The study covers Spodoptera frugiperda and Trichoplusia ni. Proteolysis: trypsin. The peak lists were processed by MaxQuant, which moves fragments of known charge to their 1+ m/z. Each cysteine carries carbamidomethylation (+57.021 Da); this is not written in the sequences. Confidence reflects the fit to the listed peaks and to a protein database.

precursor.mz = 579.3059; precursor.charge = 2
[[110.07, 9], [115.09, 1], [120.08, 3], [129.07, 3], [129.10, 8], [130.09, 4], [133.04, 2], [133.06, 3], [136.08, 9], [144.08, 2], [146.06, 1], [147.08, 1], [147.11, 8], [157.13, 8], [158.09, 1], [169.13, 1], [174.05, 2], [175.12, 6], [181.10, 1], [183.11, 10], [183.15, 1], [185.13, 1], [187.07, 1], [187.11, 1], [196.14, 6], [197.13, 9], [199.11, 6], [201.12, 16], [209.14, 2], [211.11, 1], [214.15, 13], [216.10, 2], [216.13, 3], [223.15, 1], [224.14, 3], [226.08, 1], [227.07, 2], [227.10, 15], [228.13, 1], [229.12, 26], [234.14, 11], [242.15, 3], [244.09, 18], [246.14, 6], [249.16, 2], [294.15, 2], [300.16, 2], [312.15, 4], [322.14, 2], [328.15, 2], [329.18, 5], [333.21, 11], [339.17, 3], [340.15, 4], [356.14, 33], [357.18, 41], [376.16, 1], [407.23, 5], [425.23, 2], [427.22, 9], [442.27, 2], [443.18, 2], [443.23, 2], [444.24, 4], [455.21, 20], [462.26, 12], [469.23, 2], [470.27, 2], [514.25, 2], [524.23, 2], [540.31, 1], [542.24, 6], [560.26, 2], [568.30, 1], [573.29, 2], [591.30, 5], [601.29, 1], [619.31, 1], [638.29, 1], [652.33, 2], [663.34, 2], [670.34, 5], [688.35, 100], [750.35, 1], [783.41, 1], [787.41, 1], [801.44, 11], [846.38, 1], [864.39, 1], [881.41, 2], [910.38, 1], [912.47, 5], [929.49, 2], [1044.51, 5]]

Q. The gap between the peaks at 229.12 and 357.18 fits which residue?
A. The gap amounts to 128.06; the matching residue is glutamine (Q) at residue mass 128.06.

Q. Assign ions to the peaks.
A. 147.11 y1 | 234.14 y2 | 333.21 y3 | 462.26 y4 | 591.30 y5 | 688.35 y6 | 801.44 y7 | 929.49 y8 | 1044.51 y9 | 229.12 b2 | 357.18 b3 | 470.27 b4 | 129.10 y1-H2O | 130.09 y1-NH3 | 216.13 y2-H2O | 444.24 y4-H2O | 573.29 y5-H2O | 670.34 y6-H2O | 912.47 y8-NH3 | 514.25 y9-NH3^2 | 211.11 b2-H2O | 339.17 b3-H2O | 340.15 b3-NH3 | 201.12 a2 | 329.18 a3 | 442.27 a4 | 187.11 VS internal | 199.11 PE-CO internal | 214.15 QI-CO internal | 216.10 DQ-CO internal | 227.10 PE internal | 242.15 QI internal | 244.09 DQ internal | 356.14 PEE internal | 455.21 PEEV internal | 469.23 IPEE internal | 542.24 PEEVS internal

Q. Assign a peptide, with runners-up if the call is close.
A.
1. LDQIPEEVSK	0.99

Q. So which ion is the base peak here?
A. The peak at m/z 688.35 is y6: the last 6 residues (PEEVSK), charge 1+.

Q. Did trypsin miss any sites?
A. No.